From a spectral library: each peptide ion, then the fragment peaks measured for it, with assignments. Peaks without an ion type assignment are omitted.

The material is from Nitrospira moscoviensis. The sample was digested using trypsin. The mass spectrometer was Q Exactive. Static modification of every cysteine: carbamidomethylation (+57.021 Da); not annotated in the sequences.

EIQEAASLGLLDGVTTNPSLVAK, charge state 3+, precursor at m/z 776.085
171.112	97	internal LG
185.091	179	internal PS
201.122	144	y2-NH3
212.102	169	internal NP
215.138	364	a2
218.149	320	y2
225.122	186	b2-H2O
229.117	118	internal LD
230.112	94	internal AAS
242.149	117	internal IQ
243.133	107	b2
258.107	306	internal QE
258.143	171	internal SLG
280.164	149	internal PSL-H2O
286.139	182	internal LDG
298.175	204	internal PSL
317.216	225	y3
329.144	242	internal QEA
353.180	387	b3-H2O
371.191	159	b3
397.245	150	internal PSLV
399.223	84	internal GLLD
400.181	98	internal QEAA
430.300	125	y4
482.220	276	b4-H2O
500.229	119	b4
553.258	256	b5-H2O
571.265	117	b5
614.386	805	y6
624.294	110	b6-H2O
642.305	130	b6
711.318	136	b7-H2O
728.428	346	y7
770.402	87	precursor-NH3 3+
829.474	427	y8
881.433	149	b9-H2O
899.442	291	b9
930.522	999	y9
1012.529	81	b10
1029.585	94	y10
1086.611	295	y11
1201.640	307	y12
1314.712	82	y13
Confidence: confident

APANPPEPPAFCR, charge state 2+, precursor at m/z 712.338
120.080	326	F immonium
133.042	193	C(cam) immonium
141.102	427	a2
158.092	148	y1-NH3
169.096	527	b2
175.118	530	y1
240.132	224	b3
283.139	356	internal PAN
309.155	140	internal NPP
324.153	218	internal PPE
337.148	268	b4-NH3
354.176	338	b4
374.184	542	y6 2+
535.759	756	y9 2+
747.355	999	y6
973.440	466	y8
1070.502	651	y9
Confidence: confident